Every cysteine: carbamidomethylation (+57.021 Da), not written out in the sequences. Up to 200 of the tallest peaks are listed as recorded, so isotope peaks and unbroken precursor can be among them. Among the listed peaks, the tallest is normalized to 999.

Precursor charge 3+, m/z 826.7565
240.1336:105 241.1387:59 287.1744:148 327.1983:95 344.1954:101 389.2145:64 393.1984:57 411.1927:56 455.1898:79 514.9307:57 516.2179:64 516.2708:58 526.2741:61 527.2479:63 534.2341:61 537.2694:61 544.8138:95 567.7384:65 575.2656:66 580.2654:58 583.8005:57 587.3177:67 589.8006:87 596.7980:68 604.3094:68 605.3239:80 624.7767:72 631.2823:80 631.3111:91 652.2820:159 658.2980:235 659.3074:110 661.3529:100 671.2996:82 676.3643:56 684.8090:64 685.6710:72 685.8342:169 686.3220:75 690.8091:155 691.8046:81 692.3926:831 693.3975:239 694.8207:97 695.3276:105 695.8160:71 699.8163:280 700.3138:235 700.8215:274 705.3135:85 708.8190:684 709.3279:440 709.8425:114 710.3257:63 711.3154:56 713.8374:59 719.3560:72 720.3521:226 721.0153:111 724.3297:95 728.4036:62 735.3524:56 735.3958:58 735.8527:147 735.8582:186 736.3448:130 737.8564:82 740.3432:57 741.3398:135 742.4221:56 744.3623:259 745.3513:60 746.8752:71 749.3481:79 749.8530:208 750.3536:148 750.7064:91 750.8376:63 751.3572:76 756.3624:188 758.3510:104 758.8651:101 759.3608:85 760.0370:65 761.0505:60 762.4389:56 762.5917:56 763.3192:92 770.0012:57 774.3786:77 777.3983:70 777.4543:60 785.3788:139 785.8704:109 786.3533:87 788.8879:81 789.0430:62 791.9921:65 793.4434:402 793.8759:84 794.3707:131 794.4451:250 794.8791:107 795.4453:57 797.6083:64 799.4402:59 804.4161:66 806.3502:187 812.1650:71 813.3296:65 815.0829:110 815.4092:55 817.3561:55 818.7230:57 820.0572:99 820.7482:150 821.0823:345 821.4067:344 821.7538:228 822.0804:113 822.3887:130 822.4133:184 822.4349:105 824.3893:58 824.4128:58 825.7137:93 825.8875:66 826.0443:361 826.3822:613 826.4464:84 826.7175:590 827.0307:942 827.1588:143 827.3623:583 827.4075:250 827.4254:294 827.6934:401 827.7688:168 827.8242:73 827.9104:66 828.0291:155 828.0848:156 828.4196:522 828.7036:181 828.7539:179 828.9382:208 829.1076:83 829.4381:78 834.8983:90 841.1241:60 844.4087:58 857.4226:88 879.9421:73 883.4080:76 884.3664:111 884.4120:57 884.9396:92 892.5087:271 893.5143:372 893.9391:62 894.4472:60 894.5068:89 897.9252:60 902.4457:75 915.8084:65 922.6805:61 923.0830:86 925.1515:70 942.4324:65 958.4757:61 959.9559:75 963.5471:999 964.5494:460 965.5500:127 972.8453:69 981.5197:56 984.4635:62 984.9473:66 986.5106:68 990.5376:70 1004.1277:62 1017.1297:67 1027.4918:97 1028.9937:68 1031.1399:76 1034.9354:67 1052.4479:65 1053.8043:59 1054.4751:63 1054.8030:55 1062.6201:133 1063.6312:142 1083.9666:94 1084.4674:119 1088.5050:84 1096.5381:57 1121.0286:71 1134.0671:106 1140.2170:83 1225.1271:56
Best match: EKSFLDYGFNNTVAVTPSLTFK
Probability correct: 90%
Modifications: none | Formula: C115H172N26O35 | Calculated monoisotopic mass: 2477.2478 Da | Matched intensity: 30% | Bonds covered: 9 of 21 | Residues whose order the peaks leave open: E1-L5, G8-N11, P17-K22
Ions assigned: 692.3926 (y6), 793.4434 (y7 +T), 892.5087 (y8 +V), 963.5471 (y9 +A), 1062.6201 (y10 +V), 879.9421 (y16 2+), 605.3239 (b5), 720.3521 (b6 +D), 883.4080 (b7 +Y), 658.2980 (b11 2+), 708.8190 (b12 2+ +T), 758.3510 (b13 2+ +V), 793.8759 (b14 2+ +A), 893.9391 (b16 2+ +VT), 240.1336 (b2-H2O), 587.3177 (b5-H2O), 699.8163 (b12-H2O 2+), 749.3481 (b13-H2O 2+), 749.8530 (b13-NH3 2+), 834.8983 (b15-NH3 2+), 884.9396 (b16-H2O 2+), 820.7482 (parent-H2O 3+), 821.0823 (parent-NH3 3+), 693.3975 (y6 iso1), 700.3138 (b12-H2O 2+ iso1), 700.8215 (b12-H2O 2+ iso2), 750.3536 (b13-NH3 2+ iso1), 794.3707 (b14 2+ iso1), 794.4451 (y7 iso1), 794.8791 (b14 2+ iso2), 795.4453 (y7 iso2), 884.4120 (b7 iso1), 894.4472 (b16 2+ iso1), 964.5494 (y9 iso1), 965.5500 (y9 iso2), 1063.6312 (y10 iso1)

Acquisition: The material is from Flavobacterium sp. F52. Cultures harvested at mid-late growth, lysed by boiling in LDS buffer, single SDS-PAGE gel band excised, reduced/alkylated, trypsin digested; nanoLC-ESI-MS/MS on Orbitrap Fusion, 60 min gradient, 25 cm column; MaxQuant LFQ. Recorded for this sample: strain: DSM2064 (UW101); material: whole cells; medium: minimal A medium with glucose. The peptides result from digestion with trypsin. Recorded on Orbitrap Fusion.